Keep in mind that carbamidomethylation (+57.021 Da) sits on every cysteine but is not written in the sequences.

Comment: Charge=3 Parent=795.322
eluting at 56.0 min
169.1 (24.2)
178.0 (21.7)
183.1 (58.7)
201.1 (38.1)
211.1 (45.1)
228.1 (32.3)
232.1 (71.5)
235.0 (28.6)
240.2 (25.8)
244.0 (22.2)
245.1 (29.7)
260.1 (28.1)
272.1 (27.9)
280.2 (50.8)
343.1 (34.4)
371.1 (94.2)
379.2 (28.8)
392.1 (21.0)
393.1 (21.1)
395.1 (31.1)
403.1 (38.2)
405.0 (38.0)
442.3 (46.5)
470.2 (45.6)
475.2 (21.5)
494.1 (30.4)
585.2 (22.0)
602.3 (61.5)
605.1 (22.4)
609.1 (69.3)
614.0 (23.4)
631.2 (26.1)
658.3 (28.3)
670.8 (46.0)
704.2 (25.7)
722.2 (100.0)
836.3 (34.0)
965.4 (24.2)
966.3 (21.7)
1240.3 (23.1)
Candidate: M[Oxidation]SCVDINECDEAEAAAPLCVN
Posterior probability: 99%
Modifications: oxidation on M1; Monoisotopic mass: 2382.9436 Da; Share of listed intensity explained: 37%; Bonds covered: 11 of 20; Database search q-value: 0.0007; Neutral mass: 2382.944 Da; Order taken from the database: M1-S2, C9-D10, E11-A16, P17-L18, V20-N21
Assigned peaks:
722.2,b6
232.1,y2
609.1,b5
602.3,y5
836.3,b7
395.1,b3
494.1,b4
235.0,b2
704.2,b6-H2O
965.4,b8
1240.3,b10
585.2,y5-NH3
392.1,y3

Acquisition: Protease: trypsin. MS/MS fragmentation: HCD. Expect fragment mass errors of up to 0.5 m/z.